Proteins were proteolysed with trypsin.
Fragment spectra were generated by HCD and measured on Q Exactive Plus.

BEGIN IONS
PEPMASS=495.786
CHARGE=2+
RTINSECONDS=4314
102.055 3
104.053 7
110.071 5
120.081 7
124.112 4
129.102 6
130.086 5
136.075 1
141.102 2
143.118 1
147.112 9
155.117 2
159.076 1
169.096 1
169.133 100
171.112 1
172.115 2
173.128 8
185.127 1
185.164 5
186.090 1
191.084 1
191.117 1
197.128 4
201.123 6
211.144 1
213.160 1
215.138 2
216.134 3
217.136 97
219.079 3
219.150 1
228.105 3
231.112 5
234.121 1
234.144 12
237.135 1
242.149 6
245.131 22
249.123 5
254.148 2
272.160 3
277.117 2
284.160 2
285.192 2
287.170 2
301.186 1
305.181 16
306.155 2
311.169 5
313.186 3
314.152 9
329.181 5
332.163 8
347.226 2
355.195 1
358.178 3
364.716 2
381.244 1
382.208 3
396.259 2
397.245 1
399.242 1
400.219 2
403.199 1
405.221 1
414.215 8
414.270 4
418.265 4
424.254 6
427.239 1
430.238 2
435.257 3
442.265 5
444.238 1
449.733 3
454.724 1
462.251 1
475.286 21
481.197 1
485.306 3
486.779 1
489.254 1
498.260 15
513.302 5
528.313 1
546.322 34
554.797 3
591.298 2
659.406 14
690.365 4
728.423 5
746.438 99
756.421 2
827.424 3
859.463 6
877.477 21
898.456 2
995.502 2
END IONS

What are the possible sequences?
#1 LMSLAGLASK (very strong, 99%)

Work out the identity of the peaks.
147.112 (y1) | 234.144 (y2) | 305.181 (y3) | 418.265 (y4) | 475.286 (y5) | 546.322 (y6) | 659.406 (y7) | 746.438 (y8) | 877.477 (y9) | 245.131 (b2) | 332.163 (b3) | 129.102 (y1-H2O) | 130.086 (y1-NH3) | 216.134 (y2-H2O) | 287.170 (y3-H2O) | 528.313 (y6-H2O) | 728.423 (y8-H2O) | 364.716 (y8-H2O^2+) | 859.463 (y9-H2O) | 430.238 (y9-H2O^2+) | 314.152 (b3-H2O) | 427.239 (b4-H2O) | 217.136 (a2) | 486.779 (parent-H2O^2+) | 143.118 (internal GL-CO) | 159.076 (internal AS) | 171.112 (internal GL) | 173.128 (internal SL-CO) | 185.127 (internal LA) | 191.084 (internal MS-CO) | 201.123 (internal SL) | 219.079 (internal MS) | 242.149 (internal LAG) | 254.148 (internal SLA-H2O) | 272.160 (internal SLA) | 313.186 (internal AGLA) | 329.181 (internal SLAG) | 403.199 (internal MSLA) | 104.053 (M immonium)

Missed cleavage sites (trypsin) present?
None were missed.